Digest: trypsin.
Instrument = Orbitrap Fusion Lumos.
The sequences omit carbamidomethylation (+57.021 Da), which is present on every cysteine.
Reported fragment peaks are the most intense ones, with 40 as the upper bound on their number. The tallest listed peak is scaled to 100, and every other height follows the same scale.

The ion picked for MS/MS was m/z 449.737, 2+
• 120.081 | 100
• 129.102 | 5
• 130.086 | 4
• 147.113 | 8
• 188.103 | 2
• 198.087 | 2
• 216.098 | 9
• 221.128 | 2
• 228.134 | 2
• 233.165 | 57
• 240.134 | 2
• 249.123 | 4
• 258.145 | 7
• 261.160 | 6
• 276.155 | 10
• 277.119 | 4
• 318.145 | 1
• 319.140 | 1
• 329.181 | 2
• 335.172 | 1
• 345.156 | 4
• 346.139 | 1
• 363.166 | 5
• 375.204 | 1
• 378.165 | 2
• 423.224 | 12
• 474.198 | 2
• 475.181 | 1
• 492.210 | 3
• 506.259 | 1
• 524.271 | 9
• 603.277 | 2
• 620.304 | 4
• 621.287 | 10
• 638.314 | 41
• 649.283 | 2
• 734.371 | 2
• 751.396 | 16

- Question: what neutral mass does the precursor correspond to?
  Neutral mass = 2 × (m/z − 1.00728) = 897.459 Da.

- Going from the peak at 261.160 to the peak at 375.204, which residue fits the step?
  With a residue mass of 114.043, asparagine (N) matches the gap of 114.044.

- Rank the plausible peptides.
  - FINTFEK - 0.99

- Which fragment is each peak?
    120.081 Imm-F
  129.102 y1-H2O
  130.086 y1-NH3
  147.113 y1
  188.103 int(NT-CO)
  198.087 int(NT-H2O)
  216.098 int(NT)
  221.128 int(TF-CO)
  228.134 int(IN)
  233.165 a2
  249.123 int(TF)
  258.145 y2-H2O
  261.160 b2
  276.155 y2
  277.119 int(FE)
  329.181 int(INT)
  345.156 int(NTF-H2O)
  363.166 int(NTF)
  375.204 b3
  378.165 int(TFE)
  423.224 y3
  492.210 int(NTFE)
  506.259 y4-H2O
  524.271 y4
  620.304 y5-H2O
  621.287 y5-NH3
  638.314 y5
  734.371 y6-NH3
  751.396 y6

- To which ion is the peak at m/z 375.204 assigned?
  At m/z 375.204 the ion is b3, which denotes the first 3 residues (FIN), charge 1+.

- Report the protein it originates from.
  Putative peroxiredoxin (P19476), residues 34 to 40 (other genes whose proteins hold it: 7).

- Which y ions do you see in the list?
  y1, y2, y3, y4, y5 and y6.

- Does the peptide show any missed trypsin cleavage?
  Zero missed sites.